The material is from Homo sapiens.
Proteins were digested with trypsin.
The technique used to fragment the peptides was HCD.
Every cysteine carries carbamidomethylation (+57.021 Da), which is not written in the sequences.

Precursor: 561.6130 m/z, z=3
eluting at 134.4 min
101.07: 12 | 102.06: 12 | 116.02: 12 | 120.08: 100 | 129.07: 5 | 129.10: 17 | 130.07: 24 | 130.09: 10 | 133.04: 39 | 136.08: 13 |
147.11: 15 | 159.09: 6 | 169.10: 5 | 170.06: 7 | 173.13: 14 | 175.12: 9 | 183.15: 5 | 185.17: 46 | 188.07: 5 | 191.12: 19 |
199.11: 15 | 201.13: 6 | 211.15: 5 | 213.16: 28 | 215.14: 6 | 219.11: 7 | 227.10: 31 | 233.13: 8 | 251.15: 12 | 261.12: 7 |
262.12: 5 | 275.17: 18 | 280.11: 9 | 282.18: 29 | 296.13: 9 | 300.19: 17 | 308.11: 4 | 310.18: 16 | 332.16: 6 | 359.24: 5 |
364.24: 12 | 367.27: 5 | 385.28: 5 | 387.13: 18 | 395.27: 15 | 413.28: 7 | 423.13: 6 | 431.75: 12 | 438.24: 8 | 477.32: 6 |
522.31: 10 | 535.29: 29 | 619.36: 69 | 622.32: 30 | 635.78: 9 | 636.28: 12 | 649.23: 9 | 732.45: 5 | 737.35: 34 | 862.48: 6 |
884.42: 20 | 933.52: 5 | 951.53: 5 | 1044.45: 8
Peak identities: [(147.11, "y1 +K"), (275.17, "y3 +GA"), (438.24, "y4 +Y"), (535.29, "y5 +P"), (622.32, "y6 +S"), (737.35, "y7 +N[+0.9840]"), (884.42, "y8 +F"), (1044.45, "y9 +C"), (635.78, "y11^2 +PE"), (213.16, "b2 +IV"), (300.19, "b3 +S"), (413.28, "b4 +L"), (129.10, "y1-H2O"), (130.09, "y1-NH3"), (201.13, "y2-NH3"), (282.18, "b3-H2O"), (395.27, "b4-H2O"), (185.17, "a2"), (385.28, "a4"), (101.07, "GA-CO internal"), (129.07, "GA internal"), (183.15, "LP-CO internal"), (199.11, "PE-CO internal"), (211.15, "LP internal"), (227.10, "PE internal"), (233.13, "PY-CO internal"), (261.12, "PY internal"), (280.11, "CF-CO internal"), (308.11, "CF internal"), (387.13, "PEC internal"), (649.23, "PECFN[+0.9840] internal"), (102.06, "E immonium"), (120.08, "F immonium"), (133.04, "C(cam) immonium"), (136.08, "Y immonium"), (636.28, "y11^2 13C")]
Suggested sequence: IVSLPECFN[+0.9840]SPYGAK
Confidence: 0.99
Mods: deamidation on N9 | Elemental formula: C76H115N17O24S | Explained intensity: 68% | Bonds covered: 11 of 14 | Protein match: Omega-amidase NIT2 (NIT2, Q9NQR4) | Protein positions: 38-52 | Organism: Homo sapiens | Order not fixed by the main ion series: I1-V2, P5-E6, G13-A14